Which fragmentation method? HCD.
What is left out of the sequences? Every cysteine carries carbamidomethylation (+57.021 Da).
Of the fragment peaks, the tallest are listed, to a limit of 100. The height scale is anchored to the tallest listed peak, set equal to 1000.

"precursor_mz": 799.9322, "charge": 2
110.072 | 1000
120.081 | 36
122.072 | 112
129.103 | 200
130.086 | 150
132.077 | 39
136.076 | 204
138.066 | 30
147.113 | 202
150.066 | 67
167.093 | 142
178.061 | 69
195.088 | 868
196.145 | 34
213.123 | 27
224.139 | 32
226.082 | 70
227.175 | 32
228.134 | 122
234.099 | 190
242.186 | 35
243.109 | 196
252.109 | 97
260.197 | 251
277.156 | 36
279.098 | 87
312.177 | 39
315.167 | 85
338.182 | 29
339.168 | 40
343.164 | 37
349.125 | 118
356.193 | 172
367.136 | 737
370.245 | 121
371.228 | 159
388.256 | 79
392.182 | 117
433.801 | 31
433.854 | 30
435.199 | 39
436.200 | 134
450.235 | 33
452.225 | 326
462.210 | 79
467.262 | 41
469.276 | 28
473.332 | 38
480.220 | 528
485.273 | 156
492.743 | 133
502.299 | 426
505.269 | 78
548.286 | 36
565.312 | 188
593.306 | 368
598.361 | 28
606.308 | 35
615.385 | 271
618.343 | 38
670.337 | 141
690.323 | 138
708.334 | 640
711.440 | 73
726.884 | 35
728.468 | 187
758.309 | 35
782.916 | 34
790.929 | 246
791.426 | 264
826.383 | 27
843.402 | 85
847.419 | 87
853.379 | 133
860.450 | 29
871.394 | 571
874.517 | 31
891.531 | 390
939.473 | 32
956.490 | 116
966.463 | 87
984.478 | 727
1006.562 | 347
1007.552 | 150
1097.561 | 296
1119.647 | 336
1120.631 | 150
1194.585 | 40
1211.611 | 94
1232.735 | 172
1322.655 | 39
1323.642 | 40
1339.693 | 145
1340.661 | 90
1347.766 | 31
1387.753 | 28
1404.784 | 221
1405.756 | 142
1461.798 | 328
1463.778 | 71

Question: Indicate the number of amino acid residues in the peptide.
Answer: 14 residues.

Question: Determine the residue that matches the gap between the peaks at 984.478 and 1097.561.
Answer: The distance between the peaks is 113.083, which fits the residue mass of leucine or isoleucine (L/I), 113.084.

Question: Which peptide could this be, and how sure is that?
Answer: HGGDIIDYLLNQLK
Confidence in the match: very strong

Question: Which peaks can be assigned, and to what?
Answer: 110.072 imm H, 129.103 y1-18, 130.086 y1-17, 136.076 imm Y, 147.113 y1, 167.093 a2, 195.088 b2, 227.175 int II, 228.134 int LN, 234.099 b3-18, 242.186 y2-18, 243.109 int NQ, 252.109 b3, 260.197 y2, 277.156 int YL, 279.098 int DY, 343.164 int GGDI, 349.125 b4-18, 356.193 int LNQ, 367.136 b4, 370.245 y3-18, 371.228 y3-17, 388.256 y3, 392.182 int IDY, 436.200 b8^2, 452.225 a5, 462.210 b5-18, 469.276 int LLNQ, 480.220 b5, 485.273 y4-17, 492.743 b9^2, 502.299 y4, 505.269 int IIDY, 565.312 a6, 593.306 b6, 598.361 y5-17, 606.308 b11^2, 615.385 y5, 670.337 b12^2, 690.323 b7-18, 708.334 b7, 711.440 y6-17, 726.884 b13^2, 728.468 y6, 790.929 precursor-18^2, 791.426 precursor-17^2, 843.402 a8, 853.379 b8-18, 871.394 b8, 874.517 y7-17, 891.531 y7, 956.490 a9, 966.463 b9-18, 984.478 b9, 1006.562 y8, 1097.561 b10, 1119.647 y9, 1194.585 b11-17, 1211.611 b11, 1232.735 y10, 1322.655 b12-17, 1347.766 y11, 1387.753 y12-17, 1404.784 y12, 1461.798 y13

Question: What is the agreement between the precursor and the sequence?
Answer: theoretical_mz=799.9305; error=+2.2 ppm.

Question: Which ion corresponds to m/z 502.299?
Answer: The peak at m/z 502.299 belongs to y4, i.e. the last 4 residues (NQLK), charge 1+.

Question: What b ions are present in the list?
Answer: b2, b3, b4, b5, b6, b7, b8, b9, b10, b11, b12 and b13.